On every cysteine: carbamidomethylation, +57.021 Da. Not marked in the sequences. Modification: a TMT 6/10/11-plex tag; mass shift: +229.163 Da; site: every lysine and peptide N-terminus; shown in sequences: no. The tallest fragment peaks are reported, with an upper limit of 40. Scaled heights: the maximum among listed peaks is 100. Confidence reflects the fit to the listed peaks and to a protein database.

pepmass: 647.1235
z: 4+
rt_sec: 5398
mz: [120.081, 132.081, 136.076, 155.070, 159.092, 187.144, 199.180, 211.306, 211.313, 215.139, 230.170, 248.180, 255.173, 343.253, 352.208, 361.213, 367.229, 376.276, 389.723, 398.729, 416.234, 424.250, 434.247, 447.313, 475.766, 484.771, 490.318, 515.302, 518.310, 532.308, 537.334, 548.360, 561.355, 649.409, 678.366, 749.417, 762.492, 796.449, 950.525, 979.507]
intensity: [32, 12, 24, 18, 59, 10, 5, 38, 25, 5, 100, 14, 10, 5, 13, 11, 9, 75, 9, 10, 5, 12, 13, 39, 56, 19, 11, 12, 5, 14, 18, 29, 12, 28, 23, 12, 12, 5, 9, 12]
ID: HGLTTGATLISDQWLLTTAK
Probability correct: 0.99
Modifications: only the fixed ones
Molecular formula: C111[13C]8H195N27[15N]2O34
Monoisotopic mass: 2584.4630 Da
Cleavages seen: 11 of 19
Taxon: Mus musculus
Residues whose order the peaks leave open: T4-G6, L9-L15
Annotation:
m/z 230.170: whole tag
m/z 376.276: y1
m/z 159.092: immonium W
m/z 475.766: b8-H2O++
m/z 447.313: y2
m/z 548.360: y3
m/z 649.409: y4
m/z 484.771: b8++
m/z 537.334: b3
m/z 532.308: b9-H2O++
m/z 434.247: b7++
m/z 762.492: y5
m/z 424.250: b2
m/z 361.213: b5-H2O++
m/z 398.729: b6++
m/z 187.144: int LT-CO
m/z 367.229: b1
m/z 389.723: b6-H2O++
m/z 950.525: b8-H2O
m/z 215.139: int LT
m/z 796.449: b6

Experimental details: Sampled organism(s): Mus musculus. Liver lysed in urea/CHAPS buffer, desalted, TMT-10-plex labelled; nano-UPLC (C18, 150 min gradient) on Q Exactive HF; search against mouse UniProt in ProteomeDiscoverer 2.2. The sample: material: liver. Cleavage enzyme: trypsin. These spectra were measured on Q Exactive HF.